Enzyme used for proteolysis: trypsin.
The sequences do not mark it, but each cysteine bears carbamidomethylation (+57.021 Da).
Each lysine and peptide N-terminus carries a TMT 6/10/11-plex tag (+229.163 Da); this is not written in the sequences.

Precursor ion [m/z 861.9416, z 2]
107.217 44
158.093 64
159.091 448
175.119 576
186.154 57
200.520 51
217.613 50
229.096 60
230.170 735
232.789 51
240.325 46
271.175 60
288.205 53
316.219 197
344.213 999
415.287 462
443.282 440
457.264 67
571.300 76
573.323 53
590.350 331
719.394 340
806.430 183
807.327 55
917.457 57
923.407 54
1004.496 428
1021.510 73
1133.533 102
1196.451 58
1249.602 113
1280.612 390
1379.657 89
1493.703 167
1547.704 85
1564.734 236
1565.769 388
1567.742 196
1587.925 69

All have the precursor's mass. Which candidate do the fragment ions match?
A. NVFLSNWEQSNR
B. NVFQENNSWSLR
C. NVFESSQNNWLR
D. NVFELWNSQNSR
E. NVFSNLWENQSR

The answer is C, NVFESSQNNWLR. Matched b and y ions: 7 for A, 8 for B, 14 for C, 9 for D and 7 for E.

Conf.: very high
Peaks accounted for: 175.119 is y1 | 288.205 is y2 | 917.457 is y7 | 1004.496 is y8 | 1133.533 is y9 | 1280.612 is y10 | 1379.657 is y11 | 344.213 is b1 | 443.282 is b2 | 590.350 is b3 | 719.394 is b4 | 806.430 is b5 | 1021.510 is b7 | 1249.602 is b9 | 158.093 is y1-NH3 | 271.175 is y2-NH3 | 571.300 is y4-NH3 | 573.323 is b3-NH3 | 316.219 is a1 | 415.287 is a2 | 229.096 is NN internal | 159.091 is imm(W) | 230.170 is whole tag